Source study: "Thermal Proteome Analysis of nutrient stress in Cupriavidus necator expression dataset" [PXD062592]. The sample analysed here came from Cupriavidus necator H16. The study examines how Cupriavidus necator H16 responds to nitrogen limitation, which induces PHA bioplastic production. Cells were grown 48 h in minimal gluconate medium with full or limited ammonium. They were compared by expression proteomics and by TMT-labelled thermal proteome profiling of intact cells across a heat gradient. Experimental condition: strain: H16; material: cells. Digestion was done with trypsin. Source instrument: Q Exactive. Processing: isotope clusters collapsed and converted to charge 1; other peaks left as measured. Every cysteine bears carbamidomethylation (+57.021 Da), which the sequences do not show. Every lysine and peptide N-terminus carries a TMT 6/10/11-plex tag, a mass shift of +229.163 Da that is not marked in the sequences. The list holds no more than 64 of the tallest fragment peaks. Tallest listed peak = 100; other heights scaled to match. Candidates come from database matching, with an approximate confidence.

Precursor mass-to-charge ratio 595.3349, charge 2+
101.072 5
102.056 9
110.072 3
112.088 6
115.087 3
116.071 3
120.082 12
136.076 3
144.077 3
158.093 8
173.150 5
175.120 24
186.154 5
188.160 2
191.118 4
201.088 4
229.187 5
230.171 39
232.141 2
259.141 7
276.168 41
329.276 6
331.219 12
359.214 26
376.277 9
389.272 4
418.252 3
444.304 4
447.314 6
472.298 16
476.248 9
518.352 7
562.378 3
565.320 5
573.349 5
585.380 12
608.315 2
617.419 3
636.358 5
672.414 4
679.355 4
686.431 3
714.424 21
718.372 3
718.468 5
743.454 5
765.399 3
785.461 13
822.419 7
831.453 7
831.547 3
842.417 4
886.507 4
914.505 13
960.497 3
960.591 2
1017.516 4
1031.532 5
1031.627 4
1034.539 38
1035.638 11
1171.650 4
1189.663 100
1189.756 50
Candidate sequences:
1. ELLEAETR	99%
Modifications: only the fixed ones
Molecular formula: C48[13C]4H89N12[15N]O18
Precursor error: -0.1 ppm
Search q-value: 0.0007
Source protein: Phosphogluconate dehydratase (edd2, Q0JY25)
Taxon: Cupriavidus necator
Marked peaks:
* 102.056 = imm E
* 112.088 = imm R-17
* 158.093 = y1-17
* 175.120 = y1
* 230.171 = whole tag
* 259.141 = y2-17
* 276.168 = y2
* 331.219 = a1
* 359.214 = b1
* 444.304 = a2
* 472.298 = b2
* 476.248 = y4
* 585.380 = b3
* 686.431 = a4
* 714.424 = b4
* 718.372 = y6
* 785.461 = b5
* 831.453 = y7
* 886.507 = a6
* 914.505 = b6
* 1189.663 = precursor